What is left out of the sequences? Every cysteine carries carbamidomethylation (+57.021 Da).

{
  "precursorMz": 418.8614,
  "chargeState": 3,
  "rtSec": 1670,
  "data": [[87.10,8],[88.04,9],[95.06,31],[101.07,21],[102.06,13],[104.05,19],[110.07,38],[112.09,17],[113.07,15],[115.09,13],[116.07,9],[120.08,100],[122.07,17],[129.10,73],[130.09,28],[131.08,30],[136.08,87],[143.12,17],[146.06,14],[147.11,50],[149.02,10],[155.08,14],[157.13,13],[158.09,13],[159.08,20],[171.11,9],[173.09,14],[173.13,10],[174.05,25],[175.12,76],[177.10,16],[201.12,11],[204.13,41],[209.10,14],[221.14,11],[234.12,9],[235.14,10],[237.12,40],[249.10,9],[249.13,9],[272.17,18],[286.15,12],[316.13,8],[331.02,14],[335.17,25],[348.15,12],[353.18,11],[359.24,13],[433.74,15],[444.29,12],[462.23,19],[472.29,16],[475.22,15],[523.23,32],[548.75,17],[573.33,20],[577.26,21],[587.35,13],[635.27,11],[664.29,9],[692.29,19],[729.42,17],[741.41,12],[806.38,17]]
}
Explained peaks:
Imm-F: 120.08
y1-H2O+: 129.10
y1+: 147.11
a2+: 131.08
y1-NH3+: 130.09
y9++: 577.26
b2+: 159.08
y3+: 462.23
y8++: 548.75
Imm-R-NH3: 112.09
y7++: 475.22
Imm-E: 102.06
y2-NH3+: 348.15
Imm-D: 88.04
Peptide call: TGFSRDEPW[+31.9898]K
Certainty: probable
Next best: nothing close
Modified residues: dioxidation on W9
Formula: C55H79N15O19
Mass error: -4.2 ppm
Cleavages seen: 5 of 9
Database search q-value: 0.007
Precursor neutral mass: 1253.562 Da

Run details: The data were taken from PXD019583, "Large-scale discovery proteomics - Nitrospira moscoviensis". Sampled organism(s): Nitrospira moscoviensis. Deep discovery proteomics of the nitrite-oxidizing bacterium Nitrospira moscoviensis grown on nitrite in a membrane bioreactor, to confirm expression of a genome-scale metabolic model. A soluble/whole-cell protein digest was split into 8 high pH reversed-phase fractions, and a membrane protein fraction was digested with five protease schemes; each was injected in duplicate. Experimental condition: run type: fraction series; strain: M-1; genome: NZ_CP011801.1; material: cells; medium: NOB mineral salts medium with nitrite; setting: membrane bioreactor, steady state; extract: soluble protein fraction, high pH reversed-phase fractionated; fraction: high pH fraction 3. Proteins were subjected to digestion with trypsin. Which instrument? Q Exactive.